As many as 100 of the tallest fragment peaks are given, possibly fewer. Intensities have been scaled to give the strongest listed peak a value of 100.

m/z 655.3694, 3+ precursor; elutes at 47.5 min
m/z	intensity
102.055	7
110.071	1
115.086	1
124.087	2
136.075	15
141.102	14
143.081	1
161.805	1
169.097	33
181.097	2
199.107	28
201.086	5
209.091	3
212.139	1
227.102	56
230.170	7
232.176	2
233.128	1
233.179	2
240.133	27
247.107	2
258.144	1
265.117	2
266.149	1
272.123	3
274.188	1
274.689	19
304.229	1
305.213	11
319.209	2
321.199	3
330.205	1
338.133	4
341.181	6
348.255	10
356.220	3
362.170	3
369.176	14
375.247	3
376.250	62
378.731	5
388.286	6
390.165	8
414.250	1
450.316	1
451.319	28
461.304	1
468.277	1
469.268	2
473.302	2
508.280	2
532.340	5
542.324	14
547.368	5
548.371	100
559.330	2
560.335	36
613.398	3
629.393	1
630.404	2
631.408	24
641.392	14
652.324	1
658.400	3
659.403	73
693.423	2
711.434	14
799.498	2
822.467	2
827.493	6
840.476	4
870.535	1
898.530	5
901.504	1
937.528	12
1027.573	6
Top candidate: [+304.2071]-APSVPAAEPEYPK[+304.2071]
Confidence: very strong, 99%
Modified residues: a TMTpro tag on the N-terminus and a TMTpro tag on K13
Elemental formula: C78[13C]14H144N16[15N]4O26
Mass error: -2.4 ppm
Share of listed intensity explained: 88%
Backbone bonds with an ion: 11 of 12
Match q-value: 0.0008
Fragment matches:
  451.32 y1
  548.37 y2
  274.69 y2^2+
  711.43 y3
  356.22 y3^2+
  840.48 y4
  937.53 y5
  469.27 y5^2+
  376.25 b1
  473.30 b2
  560.34 b3
  659.40 b4
  827.49 b6
  898.53 b7
  1027.57 b8
  693.42 y3-18
  822.47 y4-18
  542.32 b3-18
  641.39 b4-18
  348.26 a1
  532.34 a3
  631.41 a4
  799.50 a6
  870.54 a7
  115.09 int AA-28
  141.10 int PA-28
  143.08 int AA
  169.10 int PA
  199.11 int EP-28
  201.09 int AE
  209.09 int EP-18
  227.10 int EP
  240.13 int PAA
  272.12 int AAE
  369.18 int PAAE
  390.17 int PEY
  102.06 imm. E
  136.08 imm. Y
  305.21 intact tag

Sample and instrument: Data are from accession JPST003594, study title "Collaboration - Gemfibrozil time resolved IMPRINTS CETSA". Source organism: Homo sapiens. Recorded for this sample: strain: PC3; fraction: 7. Proteolytic enzyme: trypsin. Which instrument and fragmentation? Q Exactive and HCD.